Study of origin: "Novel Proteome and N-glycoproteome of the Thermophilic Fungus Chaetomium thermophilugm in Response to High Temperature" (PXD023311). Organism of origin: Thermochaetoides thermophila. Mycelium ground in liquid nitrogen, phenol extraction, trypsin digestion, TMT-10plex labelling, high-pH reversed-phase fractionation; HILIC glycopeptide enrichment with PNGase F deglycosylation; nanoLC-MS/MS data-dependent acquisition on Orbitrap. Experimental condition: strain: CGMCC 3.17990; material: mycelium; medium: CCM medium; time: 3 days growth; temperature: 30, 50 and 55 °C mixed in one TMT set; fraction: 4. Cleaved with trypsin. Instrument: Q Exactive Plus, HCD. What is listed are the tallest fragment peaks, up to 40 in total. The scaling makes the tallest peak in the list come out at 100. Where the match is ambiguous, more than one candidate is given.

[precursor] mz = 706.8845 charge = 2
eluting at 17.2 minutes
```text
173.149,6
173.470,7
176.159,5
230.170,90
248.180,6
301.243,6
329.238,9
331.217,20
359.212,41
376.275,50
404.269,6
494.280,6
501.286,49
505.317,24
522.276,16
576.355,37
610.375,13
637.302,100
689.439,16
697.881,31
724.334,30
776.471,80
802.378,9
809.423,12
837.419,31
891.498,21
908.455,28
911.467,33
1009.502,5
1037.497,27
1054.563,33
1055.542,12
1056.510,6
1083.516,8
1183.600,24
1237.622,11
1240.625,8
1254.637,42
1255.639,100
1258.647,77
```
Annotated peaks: 376.275 y1 | 505.317 y2 | 576.355 y3 | 689.439 y4 | 776.471 y5 | 891.498 y6 | 1054.563 y7 | 359.212 b1 | 522.276 b2 | 637.302 b3 | 724.334 b4 | 837.419 b5 | 908.455 b6 | 1037.497 b7 | 331.217 a1 | 494.280 a2 | 809.423 a5 | 1009.502 a7 | 697.881 prec-H2O²⁺ | 230.170 intact tag
Rank 1: [TMT6plex]-EYDSLAEK[TMT6plex]
Confidence in the match: 99%
Calculated mass: 1411.7601 Da | Error: -4.0 ppm | Intensity explained: 62% | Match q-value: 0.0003 | From protein: Endoplasmic reticulum transmembrane protein (CTHT_0058330, G0SCT2) | Organism: Chaetomium thermophilum